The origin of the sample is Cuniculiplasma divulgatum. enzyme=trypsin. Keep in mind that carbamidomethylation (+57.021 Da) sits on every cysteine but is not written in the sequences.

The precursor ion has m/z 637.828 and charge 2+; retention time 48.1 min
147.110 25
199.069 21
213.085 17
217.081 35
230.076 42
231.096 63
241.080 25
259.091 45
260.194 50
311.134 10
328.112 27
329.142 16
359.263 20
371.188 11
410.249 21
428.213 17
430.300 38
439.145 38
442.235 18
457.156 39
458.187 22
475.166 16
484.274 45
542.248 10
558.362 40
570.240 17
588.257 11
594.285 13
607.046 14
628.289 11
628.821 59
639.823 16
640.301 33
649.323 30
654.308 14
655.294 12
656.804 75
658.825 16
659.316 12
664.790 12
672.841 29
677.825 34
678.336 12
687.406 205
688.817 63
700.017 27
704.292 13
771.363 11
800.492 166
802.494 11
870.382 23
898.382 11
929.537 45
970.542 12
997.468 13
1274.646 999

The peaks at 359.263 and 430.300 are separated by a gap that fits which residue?
The spacing of 71.037 matches alanine (A), whose residue mass is 71.037.

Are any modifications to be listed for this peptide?
No, there is none to report.

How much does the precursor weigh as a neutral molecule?
Taking the proton mass 1.00728 off the m/z and then multiplying by 2 gives 1273.641 Da.

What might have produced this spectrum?
EESEIEQAVIK
ID confidence: very high, 99%
Could also be: none found

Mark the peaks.
y1 +K 147.110, y2 +I 260.194, y3 +V 359.263, y4 +A 430.300, y5 +Q 558.362, y6 +E 687.406, y7 +I 800.492, y8 +E 929.537, b2 +EE 259.091, b4 +SE 475.166, b5 +I 588.257, b2-H2O 241.080, b3-H2O 328.112, b4-H2O 457.156, b5-H2O 570.240, b8-H2O 898.382, a2 231.096, parent-H2O++ 628.821, parent 1274.646, internal-EQA-H2O 311.134, internal-EQA 329.142, internal-EQAV 428.213